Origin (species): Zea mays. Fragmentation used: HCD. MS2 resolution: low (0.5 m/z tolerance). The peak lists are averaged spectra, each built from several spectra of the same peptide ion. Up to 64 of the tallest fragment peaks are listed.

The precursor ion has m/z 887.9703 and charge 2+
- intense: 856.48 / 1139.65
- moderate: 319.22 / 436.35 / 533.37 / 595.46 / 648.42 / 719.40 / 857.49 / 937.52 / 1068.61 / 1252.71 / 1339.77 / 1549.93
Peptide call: GPAPLSLALVHADVDDGK
Conf.: 99%
Monoisotopic mass: 1773.9261 Da | Share of listed intensity explained: 95% | Bonds covered: 10 of 17 | Order taken from the database: G1-A3, P4-L5, L9-V10, V14-D15, D16-K18
Fragment annotation: 856.48 = y8+, 1139.65 = y11+, 1068.61 = y10+, 1339.77 = y13+, 719.40 = y7+, 857.49 = y8+ iso1, 1252.71 = y12+, 533.37 = y5+, 648.42 = y6+, 319.22 = y3+, 436.35 = b5+, 1549.93 = y15+, 937.52 = y9-H2O+